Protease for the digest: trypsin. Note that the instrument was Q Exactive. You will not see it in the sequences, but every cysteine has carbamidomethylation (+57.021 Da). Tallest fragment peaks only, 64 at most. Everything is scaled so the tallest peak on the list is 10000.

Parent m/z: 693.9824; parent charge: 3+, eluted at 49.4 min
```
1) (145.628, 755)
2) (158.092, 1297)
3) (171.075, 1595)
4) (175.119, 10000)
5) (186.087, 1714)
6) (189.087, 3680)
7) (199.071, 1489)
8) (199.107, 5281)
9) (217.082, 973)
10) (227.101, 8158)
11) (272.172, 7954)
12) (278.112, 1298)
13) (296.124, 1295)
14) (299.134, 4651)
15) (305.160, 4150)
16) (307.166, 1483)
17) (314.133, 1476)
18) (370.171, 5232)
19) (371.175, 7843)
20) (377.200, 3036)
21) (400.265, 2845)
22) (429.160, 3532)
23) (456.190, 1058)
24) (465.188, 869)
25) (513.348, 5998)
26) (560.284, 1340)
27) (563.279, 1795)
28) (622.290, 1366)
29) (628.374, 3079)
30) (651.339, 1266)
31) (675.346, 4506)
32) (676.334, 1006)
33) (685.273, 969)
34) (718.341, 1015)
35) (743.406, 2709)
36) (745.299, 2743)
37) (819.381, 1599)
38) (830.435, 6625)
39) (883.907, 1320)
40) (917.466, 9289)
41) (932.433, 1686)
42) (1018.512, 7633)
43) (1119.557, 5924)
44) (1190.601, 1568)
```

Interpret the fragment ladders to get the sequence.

Precursor neutral mass is 2078.925 Da (m/z 693.9824, charge state 3+).

Reading the y ions from the C-terminus, with water plus a proton (19.018) as the start:
y1 175.119: +156.101 = R
y2 272.172: +97.053 = P
y3 400.265: +128.093 = K
y4 513.348: +113.083 = L/I
y5 628.374: +115.026 = D
y6 743.406: +115.032 = D
y7 830.435: +87.029 = S
y8 917.466: +87.031 = S
y9 1018.512: +101.046 = T
y10 1119.557: +101.045 = T
y11 1190.601: +71.044 = A
Gap from the last y ion to MH+: 889.33 = residues not identified by this step

b series | from N-terminus | start H+ (1.007):
b2 217.082: +216.075 = a gap that could be D + T, or E + S
b3 314.133: +97.051 = P

Given the precursor mass, the b ion at 314.133 and the y ion at 1190.601 break bonds that are 576.21 apart: residues not identified by this step

Sequence with mass gaps: <gap 216.075>P<gap 576.21>ATTSSDDLKPR. I and L are not distinguished.

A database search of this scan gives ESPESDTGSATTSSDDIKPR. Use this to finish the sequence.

ES weighs 216.075, for the gap of 216.075.
ESDTGS weighs 576.203, for the gap of 576.21.
Peptide mass: 2078.924 Da (calculated).

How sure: secure
Fragment ions: 158.092 is y1-NH3+, 175.119 is y1+, 189.087 is a2+, 199.071 is b2-H2O+, 199.107 is int PE-CO, 217.082 is b2+, 227.101 is int PE, 272.172 is y2+, 296.124 is b3-H2O+, 314.133 is b3+, 400.265 is y3+, 429.160 is int PESD, 513.348 is y4+, 560.284 is y10++, 628.374 is y5+, 718.341 is y14++, 743.406 is y6+, 819.381 is y16++, 830.435 is y7+, 883.907 is y17++, 917.466 is y8+, 932.433 is y18++, 1018.512 is y9+, 1119.557 is y10+, 1190.601 is y11+